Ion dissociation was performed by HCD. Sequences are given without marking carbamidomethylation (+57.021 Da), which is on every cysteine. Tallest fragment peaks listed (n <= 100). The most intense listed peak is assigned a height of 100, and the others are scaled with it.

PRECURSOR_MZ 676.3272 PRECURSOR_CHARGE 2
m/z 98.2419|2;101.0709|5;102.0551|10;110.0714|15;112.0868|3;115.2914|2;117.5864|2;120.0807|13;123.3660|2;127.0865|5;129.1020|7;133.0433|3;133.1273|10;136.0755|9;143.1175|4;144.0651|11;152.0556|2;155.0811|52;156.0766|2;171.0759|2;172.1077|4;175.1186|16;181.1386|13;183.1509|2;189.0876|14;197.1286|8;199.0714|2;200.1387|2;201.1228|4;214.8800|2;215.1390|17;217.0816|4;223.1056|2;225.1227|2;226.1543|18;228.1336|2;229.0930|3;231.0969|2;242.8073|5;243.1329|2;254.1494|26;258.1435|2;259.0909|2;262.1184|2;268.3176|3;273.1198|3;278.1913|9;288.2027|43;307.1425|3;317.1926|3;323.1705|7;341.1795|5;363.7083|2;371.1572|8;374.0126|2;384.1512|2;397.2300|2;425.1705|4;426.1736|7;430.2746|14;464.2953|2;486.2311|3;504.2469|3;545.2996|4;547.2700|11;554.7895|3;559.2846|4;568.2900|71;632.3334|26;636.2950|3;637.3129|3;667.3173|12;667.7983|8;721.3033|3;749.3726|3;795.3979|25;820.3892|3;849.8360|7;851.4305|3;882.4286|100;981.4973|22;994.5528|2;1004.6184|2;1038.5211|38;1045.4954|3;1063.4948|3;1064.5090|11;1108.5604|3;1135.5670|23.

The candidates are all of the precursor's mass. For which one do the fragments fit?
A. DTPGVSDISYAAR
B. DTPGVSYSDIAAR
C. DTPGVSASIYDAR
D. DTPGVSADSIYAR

Choice B, DTPGVSYSDIAAR.

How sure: very strong
Peak identities: imm. R-NH3 at 112.0868 | internal-PG-CO at 127.0865 | imm. Y at 136.0755 | internal-PG at 155.0811 | y1 at 175.1186 | a2 at 189.0876 | b2-H2O at 199.0714 | b2 at 217.0816 | internal-PGV at 254.1494 | y3 at 317.1926 | internal-PGVS at 341.1795 | b4 at 371.1572 | y4 at 430.2746 | internal-PGVSY at 504.2469 | y5 at 545.2996 | y11-H2O++ at 559.2846 | y11++ at 568.2900 | y6 at 632.3334 | precursor-H2O++ at 667.3173 | y7 at 795.3979 | y8 at 882.4286 | y9 at 981.4973 | y10 at 1038.5211 | y11 at 1135.5670